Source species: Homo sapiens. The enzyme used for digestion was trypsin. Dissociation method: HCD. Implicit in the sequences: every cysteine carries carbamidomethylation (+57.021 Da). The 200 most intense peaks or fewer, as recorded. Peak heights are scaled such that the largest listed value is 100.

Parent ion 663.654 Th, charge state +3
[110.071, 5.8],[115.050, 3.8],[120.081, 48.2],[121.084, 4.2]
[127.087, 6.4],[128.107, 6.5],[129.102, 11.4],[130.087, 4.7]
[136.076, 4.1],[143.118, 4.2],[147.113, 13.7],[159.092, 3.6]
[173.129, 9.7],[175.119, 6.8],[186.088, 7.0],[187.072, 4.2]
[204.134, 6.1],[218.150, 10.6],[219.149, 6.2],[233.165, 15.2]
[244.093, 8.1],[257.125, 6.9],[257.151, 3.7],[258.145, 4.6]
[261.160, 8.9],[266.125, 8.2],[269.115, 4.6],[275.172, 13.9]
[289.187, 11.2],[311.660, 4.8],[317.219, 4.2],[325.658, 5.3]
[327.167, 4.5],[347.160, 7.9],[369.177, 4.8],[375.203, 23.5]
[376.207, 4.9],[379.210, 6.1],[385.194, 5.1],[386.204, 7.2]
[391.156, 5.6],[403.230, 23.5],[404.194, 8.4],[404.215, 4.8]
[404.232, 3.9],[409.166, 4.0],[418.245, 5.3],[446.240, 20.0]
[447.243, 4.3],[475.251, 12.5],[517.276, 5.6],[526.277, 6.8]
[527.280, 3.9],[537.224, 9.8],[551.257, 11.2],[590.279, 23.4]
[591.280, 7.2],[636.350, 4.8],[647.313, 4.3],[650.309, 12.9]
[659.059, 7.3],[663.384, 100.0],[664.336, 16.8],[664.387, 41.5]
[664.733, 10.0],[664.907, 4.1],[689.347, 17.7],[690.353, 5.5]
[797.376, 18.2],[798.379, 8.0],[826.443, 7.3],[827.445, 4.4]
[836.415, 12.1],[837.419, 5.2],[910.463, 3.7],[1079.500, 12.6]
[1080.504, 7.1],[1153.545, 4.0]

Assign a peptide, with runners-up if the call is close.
{"(+43.01)-MPHQLFIGGEFVDAEGAK": "99%"}

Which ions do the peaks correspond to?
Imm-H = 110.071; int(GG) = 115.050; Imm-F = 120.081; Imm-F M+1 = 121.084; y1-H2O = 129.102; y1-NH3 = 130.087; y1 = 147.113; int(GE) = 187.072; y2 = 218.150; int(LF-CO) = 233.165; int(GGE) = 244.093; y3-NH3 = 258.145; int(LF) = 261.160; int(HQ) = 266.125; b4²⁺ = 269.115; y3 = 275.172; b5²⁺ = 325.658; int(FIGG) = 375.203; int(FIGG) M+1 = 376.207; int(HQL) = 379.210; y4-H2O = 386.204; b3-H2O = 391.156; y4 = 404.215; b3 = 409.166; y5 = 475.251; int(HQLF) = 526.277; int(HQLF) M+1 = 527.280; b4 = 537.224; y6 = 590.279; y6 M+1 = 591.280; b5 = 650.309; y7 = 689.347; y7 M+1 = 690.353; b6 = 797.376; b6 M+1 = 798.379; y8 = 836.415; y8 M+1 = 837.419; b7 = 910.463; y11 = 1079.500; y11 M+1 = 1080.504; b10 = 1153.545

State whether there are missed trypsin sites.
None present.

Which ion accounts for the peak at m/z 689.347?
At m/z 689.347 the ion is y7, which denotes the last 7 residues (VDAEGAK), charge 1+.